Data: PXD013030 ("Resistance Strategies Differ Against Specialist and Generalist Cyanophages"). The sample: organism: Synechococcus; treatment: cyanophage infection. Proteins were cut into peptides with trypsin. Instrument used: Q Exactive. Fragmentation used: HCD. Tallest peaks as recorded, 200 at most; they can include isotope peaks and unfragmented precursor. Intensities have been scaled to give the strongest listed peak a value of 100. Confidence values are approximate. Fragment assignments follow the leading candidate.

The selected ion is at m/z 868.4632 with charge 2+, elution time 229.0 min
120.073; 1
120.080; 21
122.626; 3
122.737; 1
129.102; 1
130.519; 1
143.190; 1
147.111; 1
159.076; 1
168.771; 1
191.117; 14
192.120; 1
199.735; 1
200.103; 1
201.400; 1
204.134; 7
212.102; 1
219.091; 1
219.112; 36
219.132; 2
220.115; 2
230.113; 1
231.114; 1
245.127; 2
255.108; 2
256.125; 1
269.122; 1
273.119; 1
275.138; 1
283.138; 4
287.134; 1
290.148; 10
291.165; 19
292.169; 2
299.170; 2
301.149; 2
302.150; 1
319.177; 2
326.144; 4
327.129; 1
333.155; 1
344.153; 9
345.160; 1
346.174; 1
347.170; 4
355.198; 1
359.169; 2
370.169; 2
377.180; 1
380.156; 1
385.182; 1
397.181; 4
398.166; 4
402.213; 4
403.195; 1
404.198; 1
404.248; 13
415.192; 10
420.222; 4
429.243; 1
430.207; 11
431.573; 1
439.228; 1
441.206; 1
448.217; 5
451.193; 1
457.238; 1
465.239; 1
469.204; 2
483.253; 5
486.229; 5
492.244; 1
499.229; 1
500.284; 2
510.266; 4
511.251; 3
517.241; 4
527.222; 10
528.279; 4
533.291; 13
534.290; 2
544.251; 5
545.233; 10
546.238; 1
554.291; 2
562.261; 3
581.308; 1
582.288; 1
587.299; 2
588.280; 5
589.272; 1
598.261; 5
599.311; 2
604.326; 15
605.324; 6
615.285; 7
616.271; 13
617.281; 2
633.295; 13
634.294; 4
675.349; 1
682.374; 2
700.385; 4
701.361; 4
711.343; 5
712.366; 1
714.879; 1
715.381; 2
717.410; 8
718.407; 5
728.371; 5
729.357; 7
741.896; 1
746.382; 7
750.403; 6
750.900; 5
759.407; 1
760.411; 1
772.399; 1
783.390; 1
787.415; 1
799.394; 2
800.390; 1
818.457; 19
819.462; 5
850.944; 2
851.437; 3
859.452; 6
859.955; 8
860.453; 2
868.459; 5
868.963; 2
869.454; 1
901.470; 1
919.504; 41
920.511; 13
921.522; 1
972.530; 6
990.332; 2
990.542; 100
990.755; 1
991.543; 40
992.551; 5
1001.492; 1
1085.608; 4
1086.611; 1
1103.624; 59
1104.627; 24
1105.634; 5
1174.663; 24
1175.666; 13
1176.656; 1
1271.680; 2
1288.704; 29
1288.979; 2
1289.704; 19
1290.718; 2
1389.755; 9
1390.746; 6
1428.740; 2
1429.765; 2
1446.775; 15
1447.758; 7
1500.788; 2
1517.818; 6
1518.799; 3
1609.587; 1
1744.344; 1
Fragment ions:
| m/z | ion |
|---|---|
| 147.111 | y1 +K |
| 204.134 | y2 +G |
| 291.165 | y3 +S |
| 404.248 | y4 +L |
| 533.291 | y5 +E |
| 604.326 | y6 +A |
| 717.410 | y7 +L |
| 818.457 | y8 +T |
| 919.504 | y9 +T |
| 990.542 | y10 +A |
| 1103.624 | y11 +I |
| 1174.663 | y12 +A |
| 1288.704 | y13 +N |
| 1389.755 | y14 +T |
| 1446.775 | y15 +G |
| 1517.818 | y16 +A |
| 759.407 | y16++ |
| 219.112 | b2 +FA |
| 290.148 | b3 +A |
| 347.170 | b4 +G |
| 448.217 | b5 +T |
| 562.261 | b6 +N |
| 633.295 | b7 +A |
| 746.382 | b8 +I |
| 129.102 | y1-H2O |
| 587.299 | y6-NH3 |
| 700.385 | y7-NH3 |
| 972.530 | y10-H2O |
| 1085.608 | y11-H2O |
| 1271.680 | y13-NH3 |
| 714.879 | y15-H2O++ |
| 715.381 | y15-NH3++ |
| 1500.788 | y16-NH3 |
| 750.403 | y16-H2O++ |
| 430.207 | b5-H2O |
| 544.251 | b6-H2O |
| 545.233 | b6-NH3 |
| 615.285 | b7-H2O |
| 616.271 | b7-NH3 |
| 728.371 | b8-H2O |
| 729.357 | b8-NH3 |
| 1001.492 | b11-H2O |
| 1428.740 | b15-NH3 |
| 191.117 | a2 |
| 319.177 | a4 |
| 420.222 | a5 |
| 859.452 | p-H2O++ |
| 859.955 | p-NH3++ |
| 868.459 | p++ |
| 159.076 | int GT |
| 200.103 | int AAG |
| 212.102 | int AGT-H2O |
| 230.113 | int AGT |
| 255.108 | int GTN-H2O |
| 269.122 | int TNA-H2O |
| 273.119 | int GTN |
| 287.134 | int TNA |
| 299.170 | int NAI |
| 301.149 | int AAGT |
| 344.153 | int AGTN |
| 120.080 | imm(F) |
| 192.120 | a2 isotope |
| 220.115 | b2 isotope |
| 292.169 | y3 isotope |
| 345.160 | int AGTN isotope |
| 534.290 | y5 isotope |
| 546.238 | b6-NH3 isotope |
| 605.324 | y6 isotope |
| 634.294 | b7 isotope |
| 718.407 | y7 isotope |
| 750.900 | y16-H2O++ isotope |
| 819.462 | y8 isotope |
| 860.453 | p-NH3++ isotope |
| 868.963 | p++ isotope |
| 920.511 | y9 isotope |
| 921.522 | y9 2nd isotope |
| 991.543 | y10 isotope |
| 992.551 | y10 2nd isotope |
| 1086.611 | y11-H2O isotope |
| 1104.627 | y11 isotope |
| 1105.634 | y11 2nd isotope |
| 1175.666 | y12 isotope |
| 1289.704 | y13 isotope |
| 1290.718 | y13 2nd isotope |
| 1390.746 | y14 isotope |
Shortlist:
- FAAGTNAIATTLAELSGK, 99%
Molecular formula: C76H126N20O26
Calculated monoisotopic mass: 1734.9152 Da
Explained intensity: 81%
Bonds covered: 16 of 17
Precursor neutral mass: 1734.912 Da